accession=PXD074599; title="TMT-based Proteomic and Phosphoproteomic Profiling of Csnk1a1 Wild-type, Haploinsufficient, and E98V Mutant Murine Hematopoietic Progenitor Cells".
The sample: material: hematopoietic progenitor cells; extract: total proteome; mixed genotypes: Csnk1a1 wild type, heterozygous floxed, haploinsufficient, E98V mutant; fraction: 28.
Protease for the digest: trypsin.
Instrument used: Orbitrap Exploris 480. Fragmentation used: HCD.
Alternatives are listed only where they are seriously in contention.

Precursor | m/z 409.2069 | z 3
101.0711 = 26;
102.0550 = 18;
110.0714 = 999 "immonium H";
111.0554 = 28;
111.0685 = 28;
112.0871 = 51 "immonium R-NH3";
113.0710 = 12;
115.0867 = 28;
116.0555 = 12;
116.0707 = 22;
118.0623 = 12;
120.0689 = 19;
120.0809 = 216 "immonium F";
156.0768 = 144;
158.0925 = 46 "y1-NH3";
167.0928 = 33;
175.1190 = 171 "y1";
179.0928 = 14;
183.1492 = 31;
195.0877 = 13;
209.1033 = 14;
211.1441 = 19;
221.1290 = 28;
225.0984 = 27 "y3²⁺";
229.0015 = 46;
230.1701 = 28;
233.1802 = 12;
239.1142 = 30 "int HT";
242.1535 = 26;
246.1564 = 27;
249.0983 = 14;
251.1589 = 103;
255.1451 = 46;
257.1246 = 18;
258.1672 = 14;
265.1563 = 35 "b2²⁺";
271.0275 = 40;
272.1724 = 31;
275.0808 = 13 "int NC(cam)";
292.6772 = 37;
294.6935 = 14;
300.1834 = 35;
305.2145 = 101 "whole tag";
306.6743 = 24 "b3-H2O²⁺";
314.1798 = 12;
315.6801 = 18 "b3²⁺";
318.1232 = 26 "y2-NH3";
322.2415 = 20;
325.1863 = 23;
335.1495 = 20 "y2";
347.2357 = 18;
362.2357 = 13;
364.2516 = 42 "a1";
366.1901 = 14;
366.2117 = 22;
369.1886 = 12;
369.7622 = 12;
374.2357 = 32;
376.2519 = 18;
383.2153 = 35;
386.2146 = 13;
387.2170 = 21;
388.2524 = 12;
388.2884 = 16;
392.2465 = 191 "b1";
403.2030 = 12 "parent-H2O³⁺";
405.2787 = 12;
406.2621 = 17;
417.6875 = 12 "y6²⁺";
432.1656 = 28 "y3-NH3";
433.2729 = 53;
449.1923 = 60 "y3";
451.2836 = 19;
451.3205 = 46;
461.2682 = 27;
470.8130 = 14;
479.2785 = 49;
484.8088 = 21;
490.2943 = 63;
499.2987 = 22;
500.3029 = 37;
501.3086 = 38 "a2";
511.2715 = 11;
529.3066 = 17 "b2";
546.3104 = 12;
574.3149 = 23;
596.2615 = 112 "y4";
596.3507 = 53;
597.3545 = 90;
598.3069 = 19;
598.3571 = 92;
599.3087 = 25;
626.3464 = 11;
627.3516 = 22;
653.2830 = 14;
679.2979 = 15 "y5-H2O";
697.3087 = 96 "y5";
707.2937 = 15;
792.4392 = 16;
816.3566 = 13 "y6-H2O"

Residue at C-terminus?
Arginine, written R.

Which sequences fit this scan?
{"(tmtpro)-SHTFNC(cam)R": "firm"}

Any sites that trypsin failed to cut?
It has none.